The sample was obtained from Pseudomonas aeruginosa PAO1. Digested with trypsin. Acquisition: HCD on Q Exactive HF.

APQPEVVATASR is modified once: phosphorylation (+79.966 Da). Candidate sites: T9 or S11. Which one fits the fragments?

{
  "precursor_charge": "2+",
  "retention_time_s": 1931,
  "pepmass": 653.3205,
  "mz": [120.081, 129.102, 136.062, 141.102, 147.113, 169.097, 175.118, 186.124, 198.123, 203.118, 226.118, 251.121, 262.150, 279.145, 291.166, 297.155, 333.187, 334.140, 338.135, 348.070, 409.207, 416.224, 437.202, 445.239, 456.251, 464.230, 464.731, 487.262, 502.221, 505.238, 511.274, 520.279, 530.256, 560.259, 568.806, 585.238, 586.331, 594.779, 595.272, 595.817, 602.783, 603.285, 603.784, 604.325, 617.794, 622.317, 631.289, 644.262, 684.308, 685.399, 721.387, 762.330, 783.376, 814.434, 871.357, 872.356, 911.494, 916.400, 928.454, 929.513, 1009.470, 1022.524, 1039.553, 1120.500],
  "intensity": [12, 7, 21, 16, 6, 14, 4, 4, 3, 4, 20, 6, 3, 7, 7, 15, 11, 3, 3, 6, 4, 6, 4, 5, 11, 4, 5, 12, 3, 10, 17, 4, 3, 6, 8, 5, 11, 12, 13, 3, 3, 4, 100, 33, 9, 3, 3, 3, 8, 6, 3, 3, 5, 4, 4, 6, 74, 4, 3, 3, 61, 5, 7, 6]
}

So it is T9: APQPEVVAT[+79.9663]ASR. Localization to T9 is in line with y2 at 262.150 and y3 at 333.187; localization to S11 is not.

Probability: 0.90
Peak annotations:
911.494 → y9-H3PO4
1009.470 → y9
604.325 → parent-H3PO4^2
226.118 → internal PQ
141.102 → a2
297.155 → b3
169.097 → b2
487.262 → y5-H3PO4
456.251 → y9-H3PO4^2
586.331 → y6-H3PO4
333.187 → y3
505.238 → y9^2
617.794 → y11^2
568.806 → y11-H3PO4^2
684.308 → y6
279.145 → b3-H2O
1039.553 → y10-H3PO4
685.399 → y7-H3PO4
560.259 → y10-H2O^2
1120.500 → y10-NH3
416.224 → y4-H3PO4
783.376 → y7
585.238 → y5
175.118 → y1
814.434 → y8-H3PO4
520.279 → y10-H3PO4^2
262.150 → y2
198.123 → internal PQ-CO
622.317 → b6
334.140 → y6-NH3^2
721.387 → b7